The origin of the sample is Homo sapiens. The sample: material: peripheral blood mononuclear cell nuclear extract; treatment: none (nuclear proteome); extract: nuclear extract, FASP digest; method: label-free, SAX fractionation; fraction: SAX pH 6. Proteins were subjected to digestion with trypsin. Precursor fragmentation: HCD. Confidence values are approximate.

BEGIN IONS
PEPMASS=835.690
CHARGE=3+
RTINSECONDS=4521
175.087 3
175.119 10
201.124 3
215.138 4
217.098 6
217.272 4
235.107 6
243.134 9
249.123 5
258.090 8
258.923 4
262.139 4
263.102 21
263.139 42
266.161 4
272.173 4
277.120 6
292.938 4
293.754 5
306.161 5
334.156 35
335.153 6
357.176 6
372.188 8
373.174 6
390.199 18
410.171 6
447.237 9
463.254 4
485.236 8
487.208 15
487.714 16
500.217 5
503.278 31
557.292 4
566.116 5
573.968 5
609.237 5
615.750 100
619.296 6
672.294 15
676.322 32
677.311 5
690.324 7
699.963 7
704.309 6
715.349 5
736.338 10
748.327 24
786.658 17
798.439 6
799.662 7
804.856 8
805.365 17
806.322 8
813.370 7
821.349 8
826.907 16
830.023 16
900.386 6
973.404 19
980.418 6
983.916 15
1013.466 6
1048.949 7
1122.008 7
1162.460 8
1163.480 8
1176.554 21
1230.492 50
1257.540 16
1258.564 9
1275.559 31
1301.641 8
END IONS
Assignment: FDFEDDQHKIPC(+57.02)HC(+57.02)GAVNC(+57.02)R
Match confidence: 99%
Monoisotopic mass: 2504.0420 Da
Explained intensity: 50%
Backbone bonds with an ion: 12 of 19
From protein: Histone-lysine N-methyltransferase 2C (KMT2C, Q8NEZ4)
Position in protein: 4888-4907
Protein's organism: Homo sapiens
Precursor neutral mass: 2504.048 Da
Residues the ladder does not order: F1-D2, D5-Q7, P11-C12, H13-C14, A16-N18
Matched peaks:
y10(2+): 615.750
y10: 1230.492
y6: 676.322
b10: 1275.559
y18(3+): 748.327
b2: 263.102
y8: 973.404
b10-18: 1257.540
prec-17(3+): 830.023
y8(2+) 13C: 487.714
y11(2+): 672.294
y16(2+): 983.916
y8(2+): 487.208
y1: 175.119
y12(2+): 736.338
y13(2+): 804.856
int PC(+57.02): 258.090
a2: 235.107
y2: 335.153
y5: 619.296
int FE: 277.120
b3: 410.171
int FE-28: 249.123
int HK: 266.161